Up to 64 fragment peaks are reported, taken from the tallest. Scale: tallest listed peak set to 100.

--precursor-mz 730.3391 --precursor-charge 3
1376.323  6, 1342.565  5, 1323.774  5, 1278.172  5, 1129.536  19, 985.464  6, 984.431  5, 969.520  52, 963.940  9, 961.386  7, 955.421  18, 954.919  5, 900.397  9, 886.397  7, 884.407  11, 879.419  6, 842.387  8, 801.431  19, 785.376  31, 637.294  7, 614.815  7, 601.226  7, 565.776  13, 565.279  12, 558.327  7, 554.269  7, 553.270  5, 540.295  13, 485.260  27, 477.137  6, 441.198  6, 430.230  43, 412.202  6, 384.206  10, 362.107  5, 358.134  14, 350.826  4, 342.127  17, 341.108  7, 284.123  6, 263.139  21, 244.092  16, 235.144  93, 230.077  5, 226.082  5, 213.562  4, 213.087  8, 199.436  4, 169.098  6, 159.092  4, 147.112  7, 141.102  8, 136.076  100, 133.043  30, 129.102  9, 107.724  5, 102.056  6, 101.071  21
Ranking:
#1 YVQDNPDEVC(cam)PAGWKPGEK: very strong, 99%
Matched intensity: 82%; Cleavages seen: 10 of 18; Termini: one end was not made by the enzyme; Residues whose order the peaks leave open: Y1-V2, Q3-D4, P6-E8, P11-A12, G13-W14, P16-E18
Annotated peaks: 101.071 [Q immonium] | 102.056 [E immonium] | 129.102 [y1-H2O] | 133.043 [C(cam) immonium] | 136.076 [Y immonium] | 141.102 [internal PA-CO] | 147.112 [y1] | 159.092 [W immonium] | 169.098 [internal PA] | 213.087 [internal PD] | 230.077 [internal DN] | 235.144 [a2] | 244.092 [internal QD] | 263.139 [b2] | 284.123 [internal PGE] | 358.134 [internal QDN] | 412.202 [internal PAGW] | 430.230 [y4] | 441.198 [internal PDEV] | 485.260 [y9++] | 540.295 [internal PAGWK] | 558.327 [y5] | 565.279 [y10++] | 565.776 [y10++ M+1] | 601.226 [internal PDEVC(cam)] | 614.815 [y11++] | 785.376 [y14++] | 801.431 [y7] | 842.387 [y15++] | 954.919 [y17-H2O++] | 955.421 [y17-NH3++] | 961.386 [b8] | 963.940 [y17++] | 969.520 [y9] | 1129.536 [y10]

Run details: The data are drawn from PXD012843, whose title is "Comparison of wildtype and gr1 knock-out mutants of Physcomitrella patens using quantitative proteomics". Derived from Physcomitrium patens. Conditions of this sample: material: protonema; treatment: high light; time: 1 h; mixed genotypes: wild type background (plastid roGFP2 sensor line) and gr1 knockout. Protein digestion was performed with trypsin. MS2 spectra: HCD, acquired on Q Exactive.